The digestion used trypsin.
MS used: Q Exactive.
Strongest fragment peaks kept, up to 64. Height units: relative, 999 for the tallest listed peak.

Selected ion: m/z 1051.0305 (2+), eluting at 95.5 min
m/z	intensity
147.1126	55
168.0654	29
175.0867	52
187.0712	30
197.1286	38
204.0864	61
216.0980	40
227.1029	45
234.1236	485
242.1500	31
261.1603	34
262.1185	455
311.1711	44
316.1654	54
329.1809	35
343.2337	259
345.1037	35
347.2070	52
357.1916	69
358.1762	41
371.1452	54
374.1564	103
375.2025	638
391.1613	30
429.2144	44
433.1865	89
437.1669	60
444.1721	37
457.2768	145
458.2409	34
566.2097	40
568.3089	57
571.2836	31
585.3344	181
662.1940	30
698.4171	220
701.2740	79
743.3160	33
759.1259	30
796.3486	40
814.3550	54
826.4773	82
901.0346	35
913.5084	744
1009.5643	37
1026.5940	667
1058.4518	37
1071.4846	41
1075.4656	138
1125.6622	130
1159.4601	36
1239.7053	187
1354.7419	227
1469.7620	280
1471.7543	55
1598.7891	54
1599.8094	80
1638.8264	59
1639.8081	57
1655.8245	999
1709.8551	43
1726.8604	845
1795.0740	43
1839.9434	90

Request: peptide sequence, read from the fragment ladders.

With a charge of 2+, the precursor at m/z 1051.0305 amounts to 2100.046 Da as a neutral molecule.

Beginning at water plus a proton (19.018), read the y ions from the C-terminus:
y1 147.1126: +128.0948 = K
y3 343.2337: +196.1211 = a gap that could be P + V
y4 457.2768: +114.0431 = N
y5 585.3344: +128.0576 = Q
y6 698.4171: +113.0827 = L/I
y7 826.4773: +128.0602 = Q
y8 913.5084: +87.0311 = S
y9 1026.5940: +113.0856 = L/I
y10 1125.6622: +99.0682 = V
y11 1239.7053: +114.0431 = N
y12 1354.7419: +115.0366 = D
y13 1469.7620: +115.0201 = D
y14 1598.7891: +129.0271 = E
y15 1655.8245: +57.0354 = G
y16 1726.8604: +71.0359 = A
y17 1839.9434: +113.0830 = L/I
From the end of the y ladder to the whole peptide (MH+): 261.11 = a gap that could be F + N

b series, N-terminal residue first, counted from a proton (1.007):
b2 262.1185: +261.1112 = a gap that could be F + N
b3 375.2025: +113.0840 = L/I
b 1075.4656: +700.2631 = a gap, left open

Sequence with mass gaps: {261.1112}LAGEDDNVLSQLQN{196.1211}K. Any L could be I.

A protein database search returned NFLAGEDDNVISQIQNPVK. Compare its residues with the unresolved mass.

261.1112 Da is NF, whose residues add up to 261.111.
196.1211 Da is PV, whose residues add up to 196.121.
Calculated mass 2100.049 Da; observed 2100.046 Da.

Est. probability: 99%
Matched peaks:
y1+ 147.11
y3+ 343.23
y4+ 457.28
y5+ 585.33
y6+ 698.42
y7+ 826.48
y8+ 913.51
y9+ 1026.59
y10+ 1125.66
y11+ 1239.71
y12+ 1354.74
y13+ 1469.76
y14+ 1598.79
y15+ 1655.82
y16+ 1726.86
y17+ 1839.94
b2+ 262.12
b3+ 375.20
b10+ 1075.47
y5-NH3+ 568.31
y9-NH3+ 1009.56
b3-H2O+ 357.19
b3-NH3+ 358.18
b4-NH3+ 429.21
b10-NH3+ 1058.45
a2+ 234.12
a3+ 347.21
GE internal 187.07
PV internal 197.13
SQ internal 216.10
QI internal 242.15
FL internal 261.16
NPV internal 311.17
ISQ internal 329.18
DDN internal 345.10
DDNV internal 444.17